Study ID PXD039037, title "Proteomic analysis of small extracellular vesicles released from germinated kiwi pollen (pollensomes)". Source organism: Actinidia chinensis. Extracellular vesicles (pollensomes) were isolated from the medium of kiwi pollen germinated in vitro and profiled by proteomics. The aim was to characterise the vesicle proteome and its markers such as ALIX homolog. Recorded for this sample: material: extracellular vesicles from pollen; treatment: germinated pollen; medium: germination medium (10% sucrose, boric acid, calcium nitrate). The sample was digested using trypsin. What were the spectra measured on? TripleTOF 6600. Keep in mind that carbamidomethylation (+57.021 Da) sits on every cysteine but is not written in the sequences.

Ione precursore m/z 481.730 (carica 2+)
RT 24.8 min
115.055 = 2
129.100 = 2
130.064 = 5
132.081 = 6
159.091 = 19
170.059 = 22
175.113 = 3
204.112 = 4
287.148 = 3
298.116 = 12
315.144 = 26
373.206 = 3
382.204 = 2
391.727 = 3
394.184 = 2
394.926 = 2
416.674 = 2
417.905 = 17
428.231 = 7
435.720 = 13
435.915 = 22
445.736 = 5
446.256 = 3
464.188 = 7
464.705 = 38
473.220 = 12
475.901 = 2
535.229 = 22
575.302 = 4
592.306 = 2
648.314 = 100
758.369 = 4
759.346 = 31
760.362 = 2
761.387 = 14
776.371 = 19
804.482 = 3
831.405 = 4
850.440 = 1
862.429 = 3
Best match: WQLACER, confident
Calculated monoisotopic mass: 961.4440 Da
Intensity explained: 58%
Residues the ladder does not order: C5-R7
Labelled peaks: 159.09 immonium W, 287.15 a2, 298.12 b2-NH3, 315.14 b2, 428.23 b3, 464.19 y3, 473.22 p-NH3 2+, 535.23 y4, 648.31 y5, 758.37 y6-H2O, 759.35 y6-NH3, 776.37 y6